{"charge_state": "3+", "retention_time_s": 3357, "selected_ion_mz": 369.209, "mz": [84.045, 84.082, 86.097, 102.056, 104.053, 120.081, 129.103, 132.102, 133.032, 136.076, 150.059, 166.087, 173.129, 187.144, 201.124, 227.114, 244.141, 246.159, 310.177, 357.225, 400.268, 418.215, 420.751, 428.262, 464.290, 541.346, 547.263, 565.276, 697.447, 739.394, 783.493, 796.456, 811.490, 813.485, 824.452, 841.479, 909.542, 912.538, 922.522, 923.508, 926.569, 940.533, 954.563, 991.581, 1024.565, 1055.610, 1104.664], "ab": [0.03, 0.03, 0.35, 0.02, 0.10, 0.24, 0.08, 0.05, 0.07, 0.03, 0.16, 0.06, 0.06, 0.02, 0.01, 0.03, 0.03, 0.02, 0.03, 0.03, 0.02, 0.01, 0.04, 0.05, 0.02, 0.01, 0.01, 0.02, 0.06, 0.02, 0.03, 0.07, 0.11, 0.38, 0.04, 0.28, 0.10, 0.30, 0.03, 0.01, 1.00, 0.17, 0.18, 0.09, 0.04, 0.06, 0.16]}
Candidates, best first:
1. SRLAIRNEF (99%)
Modified residues: none | Chemical formula: C48H80N16O14 | Matched intensity: 34% | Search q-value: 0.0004 | Precursor neutral mass: 1104.605 Da
Peak identities: 84.045 (imm E-H2O) | 86.097 (imm L/I) | 102.056 (imm E) | 120.081 (imm F) | 166.087 (y1) | 227.114 (b2-NH3) | 244.141 (b2) | 357.225 (b3) | 400.268 (a4) | 428.262 (b4) | 541.346 (b5) | 547.263 (y4-H2O) | 565.276 (y4) | 697.447 (b6) | 783.493 (a7) | 811.490 (b7) | 912.538 (a8) | 922.522 (b8-H2O) | 923.508 (b8-NH3) | 940.533 (b8)

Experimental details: The sample analysed here came from Homo sapiens. Sample details: material: lung tumor tissue; clinical group: non-small cell lung carcinoma; extract: MHC class I immunoprecipitation (W6/32), eluted peptides. The spectra come from peptides that were not subjected to protease digestion. The spectra were recorded on orbitrap.